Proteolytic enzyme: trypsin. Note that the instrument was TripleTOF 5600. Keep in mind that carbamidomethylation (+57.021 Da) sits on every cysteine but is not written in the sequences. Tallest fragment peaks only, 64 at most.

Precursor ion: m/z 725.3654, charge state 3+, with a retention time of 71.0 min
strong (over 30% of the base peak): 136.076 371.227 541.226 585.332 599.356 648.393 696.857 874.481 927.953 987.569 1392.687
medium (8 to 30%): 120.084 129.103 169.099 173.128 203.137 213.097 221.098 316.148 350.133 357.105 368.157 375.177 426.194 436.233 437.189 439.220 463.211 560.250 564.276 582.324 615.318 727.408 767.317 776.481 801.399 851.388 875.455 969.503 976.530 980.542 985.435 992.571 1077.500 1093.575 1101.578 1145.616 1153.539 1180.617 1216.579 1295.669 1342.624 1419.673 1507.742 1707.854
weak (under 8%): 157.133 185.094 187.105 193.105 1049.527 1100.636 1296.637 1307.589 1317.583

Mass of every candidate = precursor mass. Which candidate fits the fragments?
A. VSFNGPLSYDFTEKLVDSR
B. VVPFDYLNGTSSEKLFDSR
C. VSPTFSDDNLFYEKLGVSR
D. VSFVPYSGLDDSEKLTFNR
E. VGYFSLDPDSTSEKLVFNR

Select E (VGYFSLDPDSTSEKLVFNR). Matching the b and y ions to the spectrum gives 1 for A, 0 for B, 1 for C, 2 for D and 11 for E.

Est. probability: 99%
Fragment matches: 129.103 a2; 136.076 Y immonium; 371.227 int. EKL; 436.233 y3; 648.393 y5; 696.857 y12++; 776.481 y6; 927.953 y16++; 992.571 y8; 1180.617 y10; 1295.669 y11; 1392.687 y12; 1507.742 y13; 1707.854 y15